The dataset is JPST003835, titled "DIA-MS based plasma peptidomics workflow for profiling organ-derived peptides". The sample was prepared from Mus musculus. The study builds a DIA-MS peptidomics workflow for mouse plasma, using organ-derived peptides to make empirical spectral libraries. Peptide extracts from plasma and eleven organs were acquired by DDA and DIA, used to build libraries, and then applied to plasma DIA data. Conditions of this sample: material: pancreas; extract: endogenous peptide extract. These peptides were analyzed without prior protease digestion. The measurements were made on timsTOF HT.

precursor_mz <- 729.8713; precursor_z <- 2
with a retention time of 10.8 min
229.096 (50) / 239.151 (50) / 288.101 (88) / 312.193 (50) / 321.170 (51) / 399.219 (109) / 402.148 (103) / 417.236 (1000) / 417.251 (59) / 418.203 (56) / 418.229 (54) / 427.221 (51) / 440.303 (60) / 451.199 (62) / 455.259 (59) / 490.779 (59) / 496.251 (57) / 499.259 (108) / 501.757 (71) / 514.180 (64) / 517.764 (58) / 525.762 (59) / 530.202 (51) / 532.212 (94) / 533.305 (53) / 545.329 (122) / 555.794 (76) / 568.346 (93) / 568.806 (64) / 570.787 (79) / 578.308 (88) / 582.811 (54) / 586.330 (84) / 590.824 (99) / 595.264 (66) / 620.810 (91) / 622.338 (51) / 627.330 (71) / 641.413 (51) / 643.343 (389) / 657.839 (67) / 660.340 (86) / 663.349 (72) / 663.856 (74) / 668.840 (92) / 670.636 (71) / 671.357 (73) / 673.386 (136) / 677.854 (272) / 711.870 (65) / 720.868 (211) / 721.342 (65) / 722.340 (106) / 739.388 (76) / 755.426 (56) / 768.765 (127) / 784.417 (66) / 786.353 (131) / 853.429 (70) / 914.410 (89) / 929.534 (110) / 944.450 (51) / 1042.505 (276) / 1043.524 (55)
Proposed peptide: [+42.0106]-MNNQKQQKPTLS
Confidence: almost certain
Lower-ranked matches: none in contention
Modifications: acetylation on the N-terminus; Mass error: -1.1 ppm; Intensity explained: 51%; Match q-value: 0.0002; Neutral mass: 1457.728 Da; Order not fixed by the main ion series: K5-Q6, P9-T10, L11-S12
Peaks accounted for:
  417.236 y4
  545.329 y5
  673.386 y6
  929.534 y8
  586.330 y10(2+)
  643.343 y11(2+)
  288.101 b2
  402.148 b3
  530.202 b4
  786.353 b6
  914.410 b7
  1042.505 b8
  620.810 b10(2+)
  399.219 y4-H2O
  784.417 y7-NH3
  668.840 b11-NH3(2+)
  720.868 p-H2O(2+)
  312.193 internal-PTL
  455.259 internal-QKPT
  499.259 internal-NQKQ